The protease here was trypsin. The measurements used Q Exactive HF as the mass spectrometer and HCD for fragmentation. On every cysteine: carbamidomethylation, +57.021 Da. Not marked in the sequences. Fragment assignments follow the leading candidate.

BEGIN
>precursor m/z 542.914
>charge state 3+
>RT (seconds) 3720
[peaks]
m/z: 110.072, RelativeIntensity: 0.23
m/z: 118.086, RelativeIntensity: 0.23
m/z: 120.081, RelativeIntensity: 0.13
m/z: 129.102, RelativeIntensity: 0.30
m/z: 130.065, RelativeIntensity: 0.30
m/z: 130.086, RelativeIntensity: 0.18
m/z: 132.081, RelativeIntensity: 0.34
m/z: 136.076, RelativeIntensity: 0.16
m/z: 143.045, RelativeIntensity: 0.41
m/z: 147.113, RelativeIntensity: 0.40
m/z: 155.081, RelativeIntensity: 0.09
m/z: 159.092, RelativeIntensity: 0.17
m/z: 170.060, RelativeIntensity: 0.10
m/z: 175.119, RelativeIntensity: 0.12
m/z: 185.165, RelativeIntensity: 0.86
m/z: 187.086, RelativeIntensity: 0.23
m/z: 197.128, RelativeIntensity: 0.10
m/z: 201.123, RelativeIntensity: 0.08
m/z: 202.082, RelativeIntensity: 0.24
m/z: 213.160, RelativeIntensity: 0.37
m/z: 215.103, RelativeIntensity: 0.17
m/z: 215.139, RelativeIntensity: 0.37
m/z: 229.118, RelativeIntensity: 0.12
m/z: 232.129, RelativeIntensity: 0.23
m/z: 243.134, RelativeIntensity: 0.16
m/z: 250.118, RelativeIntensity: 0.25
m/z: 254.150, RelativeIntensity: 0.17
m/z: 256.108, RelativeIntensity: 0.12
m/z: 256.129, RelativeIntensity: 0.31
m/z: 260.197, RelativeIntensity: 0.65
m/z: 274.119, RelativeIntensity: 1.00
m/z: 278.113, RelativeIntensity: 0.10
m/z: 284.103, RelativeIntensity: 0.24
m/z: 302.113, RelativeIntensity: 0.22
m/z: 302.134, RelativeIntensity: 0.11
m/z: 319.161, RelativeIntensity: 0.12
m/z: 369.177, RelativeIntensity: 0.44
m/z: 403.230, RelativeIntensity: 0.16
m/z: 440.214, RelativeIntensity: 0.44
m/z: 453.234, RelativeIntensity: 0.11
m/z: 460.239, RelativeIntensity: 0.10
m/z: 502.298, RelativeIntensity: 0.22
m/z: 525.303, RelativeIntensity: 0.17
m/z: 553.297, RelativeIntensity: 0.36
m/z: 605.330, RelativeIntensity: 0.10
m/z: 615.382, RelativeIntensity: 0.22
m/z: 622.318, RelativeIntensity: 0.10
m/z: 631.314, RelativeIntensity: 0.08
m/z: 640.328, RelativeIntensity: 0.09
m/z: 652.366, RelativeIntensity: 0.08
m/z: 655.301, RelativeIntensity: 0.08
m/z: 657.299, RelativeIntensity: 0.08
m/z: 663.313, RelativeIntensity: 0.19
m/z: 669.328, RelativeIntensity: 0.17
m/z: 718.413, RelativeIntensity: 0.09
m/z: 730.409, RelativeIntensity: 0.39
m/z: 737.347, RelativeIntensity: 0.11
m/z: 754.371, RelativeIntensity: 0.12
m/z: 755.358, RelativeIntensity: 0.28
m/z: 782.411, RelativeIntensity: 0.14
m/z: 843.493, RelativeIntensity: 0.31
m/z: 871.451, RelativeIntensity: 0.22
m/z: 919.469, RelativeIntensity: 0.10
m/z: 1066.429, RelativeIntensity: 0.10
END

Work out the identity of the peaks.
{"y1 +K": 147.113, "y2 +I": 260.197, "y5 +FM[+15.9949]D": 669.328, "y6 +L": 782.411, "y7 +H": 919.469, "y7++": 460.239, "y10++ +NYE": 663.313, "b2 +DW": 302.113, "y1-H2O": 129.102, "y1-NH3": 130.086, "y5-CH4SO": 605.330, "y6-CH4SO": 718.413, "y10-CH4SO++": 631.314, "b2-H2O": 284.103, "a2": 274.119, "Imm-H": 110.072, "Imm-F": 120.081, "Imm-Y": 136.076, "Imm-W": 159.092}

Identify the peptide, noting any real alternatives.
DWNYEHLFM[+15.9949]DIK (confidence 99%)
Probable co-eluting peptide: EIIDLVLDR (2+), giving y1 175.119, b2 243.134, y3 403.230, y4 502.298, y5 615.382, y6 730.409, y7 843.493